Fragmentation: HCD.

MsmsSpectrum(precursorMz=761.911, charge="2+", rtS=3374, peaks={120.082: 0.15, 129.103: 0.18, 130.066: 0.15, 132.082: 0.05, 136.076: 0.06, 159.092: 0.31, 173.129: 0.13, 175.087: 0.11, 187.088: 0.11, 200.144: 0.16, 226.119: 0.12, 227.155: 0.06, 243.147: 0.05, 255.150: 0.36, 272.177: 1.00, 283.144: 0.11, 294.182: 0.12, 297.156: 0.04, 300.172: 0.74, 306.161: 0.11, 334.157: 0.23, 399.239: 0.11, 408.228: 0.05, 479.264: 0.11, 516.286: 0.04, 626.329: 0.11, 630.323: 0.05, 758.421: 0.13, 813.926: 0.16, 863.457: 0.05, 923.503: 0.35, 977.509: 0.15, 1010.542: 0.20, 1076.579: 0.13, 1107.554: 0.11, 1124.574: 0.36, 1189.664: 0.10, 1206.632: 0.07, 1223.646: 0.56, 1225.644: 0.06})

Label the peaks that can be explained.
mz,ion
294.18,y_2
408.23,y_3
479.26,y_4
626.33,y_5
923.50,y_8
1010.54,y_9
1124.57,y_10
1223.65,y_11
300.17,b_2
399.24,b_3
1107.55,y_10-NH3
1206.63,y_11-NH3
272.18,a_2
243.15,internal NK
516.29,internal PSLFA
630.32,internal PSLFAN
120.08,imm(F)
159.09,imm(W)

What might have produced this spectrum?
WLVNSPSLFANKF - firm, 99%

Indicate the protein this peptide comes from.
N-acetyllactosaminide beta-1,6-N-acetylglucosaminyl-transferase (GCNT2, Q8N0V5), residues 356 to 368.

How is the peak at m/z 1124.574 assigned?
You are looking at y_10 at m/z 1124.574, which corresponds to the last 10 residues (NSPSLFANKF), charge 1+.

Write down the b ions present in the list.
b2 and b3.

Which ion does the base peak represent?
The m/z 272.177 peak is a_2, meaning the first 2 residues (WL), charge 1+, minus CO.